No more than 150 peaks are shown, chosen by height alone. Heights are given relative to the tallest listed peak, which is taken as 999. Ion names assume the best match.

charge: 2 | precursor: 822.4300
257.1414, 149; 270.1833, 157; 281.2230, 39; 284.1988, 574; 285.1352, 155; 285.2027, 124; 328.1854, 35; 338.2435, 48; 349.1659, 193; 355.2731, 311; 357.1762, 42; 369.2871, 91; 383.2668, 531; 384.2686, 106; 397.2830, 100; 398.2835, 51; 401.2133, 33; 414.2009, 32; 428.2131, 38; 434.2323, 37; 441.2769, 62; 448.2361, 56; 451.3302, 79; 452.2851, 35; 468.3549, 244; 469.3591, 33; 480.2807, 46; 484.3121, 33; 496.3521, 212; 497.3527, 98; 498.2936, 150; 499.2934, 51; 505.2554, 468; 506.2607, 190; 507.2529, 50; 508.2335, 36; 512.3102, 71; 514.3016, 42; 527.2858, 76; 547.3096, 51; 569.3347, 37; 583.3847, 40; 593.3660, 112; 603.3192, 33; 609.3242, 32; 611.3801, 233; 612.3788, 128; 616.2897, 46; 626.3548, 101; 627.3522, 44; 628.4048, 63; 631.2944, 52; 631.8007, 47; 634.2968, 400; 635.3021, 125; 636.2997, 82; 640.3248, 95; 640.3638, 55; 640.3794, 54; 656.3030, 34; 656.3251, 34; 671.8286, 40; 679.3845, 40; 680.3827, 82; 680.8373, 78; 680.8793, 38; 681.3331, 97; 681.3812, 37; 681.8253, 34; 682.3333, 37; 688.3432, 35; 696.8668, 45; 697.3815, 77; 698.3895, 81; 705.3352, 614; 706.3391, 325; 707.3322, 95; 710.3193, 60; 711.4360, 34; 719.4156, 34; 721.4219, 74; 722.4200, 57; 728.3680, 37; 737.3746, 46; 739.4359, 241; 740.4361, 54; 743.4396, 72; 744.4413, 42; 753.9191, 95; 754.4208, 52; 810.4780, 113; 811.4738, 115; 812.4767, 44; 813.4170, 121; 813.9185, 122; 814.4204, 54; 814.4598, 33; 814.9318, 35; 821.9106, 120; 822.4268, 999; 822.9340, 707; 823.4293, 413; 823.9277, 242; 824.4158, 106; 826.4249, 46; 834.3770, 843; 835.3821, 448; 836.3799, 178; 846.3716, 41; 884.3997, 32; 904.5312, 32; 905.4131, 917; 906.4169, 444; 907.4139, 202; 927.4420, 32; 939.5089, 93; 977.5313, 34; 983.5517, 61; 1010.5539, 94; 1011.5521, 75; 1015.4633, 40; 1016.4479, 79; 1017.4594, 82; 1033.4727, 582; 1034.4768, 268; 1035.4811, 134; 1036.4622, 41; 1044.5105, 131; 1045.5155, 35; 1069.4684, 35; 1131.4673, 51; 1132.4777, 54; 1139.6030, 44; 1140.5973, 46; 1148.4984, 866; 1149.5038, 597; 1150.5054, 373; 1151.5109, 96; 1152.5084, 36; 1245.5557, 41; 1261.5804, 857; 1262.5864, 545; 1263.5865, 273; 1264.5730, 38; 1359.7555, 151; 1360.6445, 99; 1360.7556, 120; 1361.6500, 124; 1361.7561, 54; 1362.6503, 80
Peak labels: 349.1659 = y2 | 448.2361 = y3 | 505.2554 = y4 | 634.2968 = y5 | 705.3352 = y6 | 834.3770 = y7 | 905.4131 = y8 | 1033.4727 = y9 | 1148.4984 = y10 | 1261.5804 = y11 | 631.2944 = y11²⁺ | 1360.6445 = y12 | 680.8373 = y12²⁺ | 737.3746 = y13²⁺ | 284.1988 = b3 | 383.2668 = b4 | 496.3521 = b5 | 611.3801 = b6 | 739.4359 = b7 | 810.4780 = b8 | 939.5089 = b9 | 1010.5539 = b10 | 1139.6030 = b11 | 616.2897 = y5-H2O | 1015.4633 = y9-H2O | 1016.4479 = y9-NH3 | 508.2335 = y9-H2O²⁺ | 1131.4673 = y10-NH3 | 671.8286 = y12-H2O²⁺ | 728.3680 = y13-H2O²⁺ | 593.3660 = b6-H2O | 721.4219 = b7-H2O | 355.2731 = a4 | 468.3549 = a5 | 583.3847 = a6 | 711.4360 = a7 | 813.4170 = parent-H2O²⁺ | 822.4268 = parent²⁺ | 270.1833 = int GLV | 328.1854 = int VLD | 357.1762 = int LDQ | 428.2131 = int LDQA | 285.2027 = b3 iso1 | 384.2686 = b4 iso1 | 469.3591 = a5 iso1 | 497.3527 = b5 iso1 | 506.2607 = y4 iso1 | 612.3788 = b6 iso1 | 631.8007 = y11²⁺ iso1 | 635.3021 = y5 iso1 | 636.2997 = y5 iso2 | 681.3331 = y12²⁺ iso1 | 706.3391 = y6 iso1 | 722.4200 = b7-H2O iso1 | 740.4361 = b7 iso1 | 813.9185 = parent-H2O²⁺ iso1 | 814.4204 = parent-H2O²⁺ iso2 | 822.9340 = parent²⁺ iso1 | 823.4293 = parent²⁺ iso2 | 823.9277 = parent²⁺ iso3 | 835.3821 = y7 iso1 | 836.3799 = y7 iso2 | 906.4169 = y8 iso1 | 907.4139 = y8 iso2 | 1011.5521 = b10 iso1 | 1017.4594 = y9-NH3 iso1 | 1034.4768 = y9 iso1 | 1035.4811 = y9 iso2 | 1132.4777 = y10-NH3 iso1 | 1140.5973 = b11 iso1 | 1149.5038 = y10 iso1 | 1150.5054 = y10 iso2 | 1151.5109 = y10 iso3 | 1262.5864 = y11 iso1 | 1263.5865 = y11 iso2 | 1361.6500 = y12 iso1 | 1362.6503 = y12 iso2
Sequence: LGLVLDQAEAEGVC(+71.04)R
How sure: 0.99
Modified residues: propionamide on C14; Monoisotopic mass: 1642.8349 Da; Precursor error: +6.4 ppm; Bonds covered: 12 of 14; Source protein: Calcyphosin (CAPS, Q13938); Residues: 139-153; Taxon: Homo sapiens; Observed mass: 1642.845 Da

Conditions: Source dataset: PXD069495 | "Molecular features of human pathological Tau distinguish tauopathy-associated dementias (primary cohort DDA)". The specimen is from Homo sapiens. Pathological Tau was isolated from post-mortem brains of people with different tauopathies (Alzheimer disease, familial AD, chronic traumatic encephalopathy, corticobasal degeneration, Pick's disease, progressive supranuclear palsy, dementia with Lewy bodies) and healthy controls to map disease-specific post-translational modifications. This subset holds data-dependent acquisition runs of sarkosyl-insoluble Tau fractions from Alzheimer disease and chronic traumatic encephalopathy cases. Conditions of this sample: material: cerebral cortex; clinical group: Alzheimer disease; extract: sarkosyl-insoluble fraction. Peptides were produced with trypsin as the protease. Acquisition instrument: timsTOF Pro.